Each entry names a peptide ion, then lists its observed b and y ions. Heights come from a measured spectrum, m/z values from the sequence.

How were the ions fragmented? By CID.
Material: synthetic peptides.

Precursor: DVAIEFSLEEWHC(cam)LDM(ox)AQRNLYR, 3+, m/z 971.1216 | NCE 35
286.140 (4.1) b3 | 399.224 (8.2) b4 | 460.757 (2.0) y7++ | 528.266 (4.1) b5 | 534.274 (14.3) y8++
565.309 (2.0) y4 | 675.335 (6.1) b6 | 721.410 (4.1) y5 | 728.345 (14.3) y11++ | 762.367 (4.1) b7
796.875 (24.5) y12++ | 808.856 (4.1) b13++ | 849.469 (4.1) y6 | 889.914 (20.4) y13++ | 922.912 (12.2) b15++
954.436 (36.7) y14++ | 996.429 (2.0) b16++ | 1004.494 (4.1) b9 | 1018.957 (51.0) y15++ | 1067.542 (6.1) y8
1075.499 (32.6) y16++ | 1119.015 (81.6) y17++ | 1133.536 (6.1) b10 | 1174.028 (2.0) b19++ | 1192.549 (100.0) y18++
1287.591 (2.0) b21++ | 1313.613 (46.9) y20++ | 1319.615 (4.1) b11 | 1349.131 (26.5) y21++ | 1369.123 (4.1) b22++
1398.665 (2.0) y22++ | 1455.683 (4.1) y11 | 1456.674 (6.1) b12 | 1844.816 (2.0) b15

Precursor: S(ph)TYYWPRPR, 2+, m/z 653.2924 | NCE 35
263.166 (1.0) y4++ | 272.172 (9.0) y2 | 356.206 (12.0) y5++ | 428.273 (1.0) y3 | 432.117 (12.0) b3
437.738 (28.0) y6++ | 519.269 (37.0) y7++ | 525.326 (49.0) y4 | 569.793 (100.0) y8++ | 595.180 (90.0) b4
711.405 (28.0) y5 | 781.259 (8.0) b5 | 874.468 (4.0) y6 | 1034.413 (10.0) b7

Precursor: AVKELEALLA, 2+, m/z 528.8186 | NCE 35
203.139 (11.0) y2 | 299.208 (4.0) b3 | 316.223 (3.0) y3 | 371.211 (1.0) b7++ | 387.260 (5.0) y4
428.250 (16.0) b4 | 484.295 (100.0) b9++ | 493.300 (1.0) y9++ | 516.303 (7.0) y5 | 541.334 (7.0) b5
670.377 (10.0) b6 | 741.414 (8.0) b7 | 758.429 (2.0) y7 | 854.498 (45.0) b8 | 886.524 (4.0) y8

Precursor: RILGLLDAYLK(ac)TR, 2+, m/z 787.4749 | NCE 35
276.167 (2.0) y2 | 383.277 (3.0) b3 | 426.769 (1.0) b8++ | 440.298 (2.0) b4 | 446.272 (3.0) y3
508.300 (4.0) b9++ | 553.382 (5.0) b5 | 559.356 (6.0) y4 | 564.842 (1.0) b10++ | 596.340 (2.0) y10++
649.895 (2.0) b11++ | 652.882 (2.0) y11++ | 666.466 (8.0) b6 | 700.419 (3.0) b12++ | 709.424 (11.0) y12++
722.420 (7.0) y5 | 781.493 (100.0) b7 | 793.457 (87.0) y6 | 852.530 (6.0) b8 | 908.484 (11.0) y7
1015.594 (9.0) b9 | 1021.568 (6.0) y8 | 1128.678 (17.0) b10 | 1134.652 (3.0) y9 | 1191.673 (8.0) y10
1298.783 (9.0) b11 | 1304.757 (11.0) y11 | 1399.831 (9.0) b12 | 1417.841 (11.0) y12